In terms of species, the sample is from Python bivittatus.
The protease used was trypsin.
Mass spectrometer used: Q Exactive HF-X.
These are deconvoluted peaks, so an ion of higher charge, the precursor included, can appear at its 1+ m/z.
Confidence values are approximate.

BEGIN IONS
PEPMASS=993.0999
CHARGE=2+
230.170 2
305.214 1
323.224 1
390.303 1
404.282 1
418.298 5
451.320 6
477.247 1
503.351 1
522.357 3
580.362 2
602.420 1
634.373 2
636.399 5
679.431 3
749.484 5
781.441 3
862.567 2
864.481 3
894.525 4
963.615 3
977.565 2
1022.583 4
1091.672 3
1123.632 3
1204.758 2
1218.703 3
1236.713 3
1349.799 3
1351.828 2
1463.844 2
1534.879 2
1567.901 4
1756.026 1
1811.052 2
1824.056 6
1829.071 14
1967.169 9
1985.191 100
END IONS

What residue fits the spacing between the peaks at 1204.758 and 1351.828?
The residue matching the gap of 147.070 is phenylalanine (F), residue mass 147.068.

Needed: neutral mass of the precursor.
1984.185 Da = 2 × (m/z − 1.00728).

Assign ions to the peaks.
intact tag = 305.214; a1 = 390.303; b1 = 418.298; y1 = 451.320; y2 = 522.357; b3 = 634.373; y3 = 636.399; y4 = 749.484; b4 = 781.441; y5 = 862.567; b5 = 894.525; y6 = 963.615; b6 = 1022.583; y7 = 1091.672; b7 = 1123.632; y8 = 1204.758; b8-H2O = 1218.703; b8 = 1236.713; b9 = 1349.799; y9 = 1351.828; b10 = 1463.844; b11 = 1534.879; y11 = 1567.901; p = 1985.191

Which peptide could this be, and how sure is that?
{"(+304.21)-ISEFLQTIINAK(+304.21)": "99%"}

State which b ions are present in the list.
b1, b3, b4, b5, b6, b7, b8, b9, b10 and b11.